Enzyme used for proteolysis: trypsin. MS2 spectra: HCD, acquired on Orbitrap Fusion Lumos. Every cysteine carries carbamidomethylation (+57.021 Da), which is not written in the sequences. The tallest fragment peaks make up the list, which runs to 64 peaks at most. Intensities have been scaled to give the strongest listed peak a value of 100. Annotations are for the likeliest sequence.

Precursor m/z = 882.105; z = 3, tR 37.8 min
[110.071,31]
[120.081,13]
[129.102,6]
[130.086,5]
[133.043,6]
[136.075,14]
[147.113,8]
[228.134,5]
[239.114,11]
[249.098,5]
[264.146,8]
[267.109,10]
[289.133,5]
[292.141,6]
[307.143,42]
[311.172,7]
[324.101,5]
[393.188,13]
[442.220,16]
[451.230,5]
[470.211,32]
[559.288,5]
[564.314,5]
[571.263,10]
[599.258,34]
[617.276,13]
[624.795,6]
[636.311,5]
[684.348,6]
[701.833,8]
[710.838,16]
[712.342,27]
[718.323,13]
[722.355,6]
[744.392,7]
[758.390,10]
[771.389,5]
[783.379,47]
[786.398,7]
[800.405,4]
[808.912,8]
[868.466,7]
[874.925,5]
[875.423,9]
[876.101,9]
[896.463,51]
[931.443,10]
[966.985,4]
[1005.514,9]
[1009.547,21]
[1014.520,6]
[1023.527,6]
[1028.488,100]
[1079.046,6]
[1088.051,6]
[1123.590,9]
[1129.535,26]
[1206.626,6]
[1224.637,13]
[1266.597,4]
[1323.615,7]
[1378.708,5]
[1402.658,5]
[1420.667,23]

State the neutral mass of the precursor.
Computed: 2643.293 Da. Method: (m/z − 1.00728) × 3.

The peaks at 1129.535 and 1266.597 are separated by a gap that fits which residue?
Observed difference: 137.062. Matching residue: histidine (H). Residue mass: 137.059.

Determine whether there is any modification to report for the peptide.
None.

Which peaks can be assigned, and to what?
[(1028.488, "y(9)"), (896.463, "b(8)"), (783.379, "b(7)"), (307.143, "y(2)"), (599.258, "b(5)"), (470.211, "b(4)"), (110.071, "imm H"), (712.342, "b(6)"), (1129.535, "y(10)"), (1420.667, "y(13)"), (1009.547, "b(9)"), (710.838, "y(13)^2+"), (442.220, "a(4)"), (136.075, "imm Y"), (1224.637, "b(11)"), (718.323, "y(5)"), (120.081, "imm F"), (393.188, "internal-TPGH"), (617.276, "y(4)"), (239.114, "internal-HT"), (931.443, "y(8)"), (758.390, "b(14)^2+"), (571.263, "a(5)"), (267.109, "internal-HE"), (876.101, "precursor-18^3+"), (1123.590, "b(10)"), (1005.514, "b(20)-18^2+"), (875.423, "y(16)^2+ 13C"), (701.833, "y(13)-18^2+"), (147.113, "y(1)"), (808.912, "b(15)^2+"), (311.172, "internal-PGGV"), (1323.615, "y(12)"), (868.466, "a(8)"), (1206.626, "b(11)-18"), (292.141, "internal-PGH"), (133.043, "imm C(cam)"), (129.102, "y(1)-18"), (684.348, "a(6)"), (624.795, "y(11)-18^2+"), (1079.046, "b(21)-18^2+"), (1014.520, "b(20)^2+"), (1088.051, "b(21)^2+"), (1023.527, "y(19)^2+"), (874.925, "y(16)^2+"), (324.101, "internal-YC"), (559.288, "internal-PGGVTF"), (771.389, "y(21)^3+"), (289.133, "y(2)-18"), (451.230, "internal-HELA"), (1402.658, "y(13)-18"), (1378.708, "b(13)"), (130.086, "y(1)-17"), (228.134, "internal-IN"), (249.098, "internal-HE-18"), (966.985, "y(18)^2+"), (1266.597, "y(11)"), (800.405, "b(15)-17^2+")]

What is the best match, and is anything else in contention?
- FGQHELAIINTPGHTPGGVTFYCK [0.99]